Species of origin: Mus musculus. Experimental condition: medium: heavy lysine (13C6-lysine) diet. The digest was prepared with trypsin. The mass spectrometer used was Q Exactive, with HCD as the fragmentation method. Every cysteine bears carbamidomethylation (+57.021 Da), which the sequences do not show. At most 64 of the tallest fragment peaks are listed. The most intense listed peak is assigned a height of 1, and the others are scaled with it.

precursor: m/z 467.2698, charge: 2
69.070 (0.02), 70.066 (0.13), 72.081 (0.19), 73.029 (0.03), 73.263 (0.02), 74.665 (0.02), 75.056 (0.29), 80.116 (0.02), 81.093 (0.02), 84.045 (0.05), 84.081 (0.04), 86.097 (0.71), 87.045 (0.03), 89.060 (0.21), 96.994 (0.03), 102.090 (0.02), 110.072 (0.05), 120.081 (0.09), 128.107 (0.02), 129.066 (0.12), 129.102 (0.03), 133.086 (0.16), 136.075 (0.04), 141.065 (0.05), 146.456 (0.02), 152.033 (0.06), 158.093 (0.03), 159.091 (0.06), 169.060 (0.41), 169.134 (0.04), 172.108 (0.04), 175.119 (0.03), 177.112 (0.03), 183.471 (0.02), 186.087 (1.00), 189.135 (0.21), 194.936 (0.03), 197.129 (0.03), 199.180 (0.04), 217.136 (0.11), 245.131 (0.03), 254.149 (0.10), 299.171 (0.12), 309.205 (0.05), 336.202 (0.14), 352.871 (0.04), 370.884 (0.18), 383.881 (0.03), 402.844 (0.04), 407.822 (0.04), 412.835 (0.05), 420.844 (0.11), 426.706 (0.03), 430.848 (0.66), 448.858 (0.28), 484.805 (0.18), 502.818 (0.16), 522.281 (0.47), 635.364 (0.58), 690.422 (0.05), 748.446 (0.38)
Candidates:
1. GQILWFR[Methyl], 0.90
Elemental formula: C46H68N12O9; Precursor mass error: +2.0 ppm; Share of listed intensity explained: 52%; Bond coverage: 5 of 6
Explained peaks: 84.045 imm Q-17; 86.097 imm L/I; 120.081 imm F; 158.093 a2; 159.091 imm W; 169.060 b2-17; 172.108 y1-17; 186.087 b2; 189.135 y1; 299.171 b3; 336.202 y2; 522.281 y3; 635.364 y4; 748.446 y5